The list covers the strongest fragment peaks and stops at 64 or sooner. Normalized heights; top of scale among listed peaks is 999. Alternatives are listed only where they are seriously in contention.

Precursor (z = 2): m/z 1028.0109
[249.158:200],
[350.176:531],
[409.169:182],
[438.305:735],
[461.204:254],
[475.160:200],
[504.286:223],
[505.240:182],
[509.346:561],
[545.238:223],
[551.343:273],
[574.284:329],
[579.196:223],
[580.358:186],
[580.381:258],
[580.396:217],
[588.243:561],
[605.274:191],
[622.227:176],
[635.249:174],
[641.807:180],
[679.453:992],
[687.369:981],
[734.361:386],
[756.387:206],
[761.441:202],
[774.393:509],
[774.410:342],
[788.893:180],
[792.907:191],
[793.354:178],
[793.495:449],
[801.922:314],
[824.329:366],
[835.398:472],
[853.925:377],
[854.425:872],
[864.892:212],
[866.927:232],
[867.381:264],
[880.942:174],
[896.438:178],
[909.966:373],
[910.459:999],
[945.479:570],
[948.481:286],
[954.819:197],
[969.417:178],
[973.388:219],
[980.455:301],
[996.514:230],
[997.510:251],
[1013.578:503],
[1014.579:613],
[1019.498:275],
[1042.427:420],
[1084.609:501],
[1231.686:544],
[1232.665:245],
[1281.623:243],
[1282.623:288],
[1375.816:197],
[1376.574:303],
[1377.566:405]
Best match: KPVIAAVNGYAFGGGC[Propionamide]ELAM[Oxidation]
Est. probability: 0.99
PTMs: propionamide on C16 and oxidation on M20; Chemical formula: C91H143N23O27S2; Monoisotopic mass: 2053.9965 Da; Precursor error: +5.2 ppm; Matched intensity: 40%; Bond coverage: 12 of 19; Source protein: Enoyl-CoA hydratase, mitochondrial (ECHS1, P30084); Protein positions: 128-147; Species: Homo sapiens; Precursor neutral mass: 2054.007 Da; Residues whose order the peaks leave open: K1-I4, G9-Y10, G13-C16
Interpreted peaks: y3 (350.176) | y8 (824.329) | y10 (1042.427) | y13 (1376.574) | b4 (438.305) | b5 (509.346) | b6 (580.381) | b7 (679.453) | b8 (793.495) | b10 (1013.578) | b11 (1084.609) | b12 (1231.686) | b16++ (788.893) | b18++ (909.966) | b19++ (945.479) | y4-H2O (461.204) | y5-H2O (635.249) | precursor-NH3++ (1019.498) | b10 M+1 (1014.579) | y13 M+1 (1377.566)

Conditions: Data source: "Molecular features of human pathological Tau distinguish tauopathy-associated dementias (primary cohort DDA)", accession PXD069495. Organism of origin: Homo sapiens. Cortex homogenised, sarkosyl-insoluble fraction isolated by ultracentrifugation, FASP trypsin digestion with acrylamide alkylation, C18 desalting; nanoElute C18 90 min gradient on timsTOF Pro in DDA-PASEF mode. The sample: material: cerebral cortex; clinical group: chronic traumatic encephalopathy; extract: sarkosyl-insoluble fraction. The sample was digested using trypsin. Instrument = timsTOF Pro.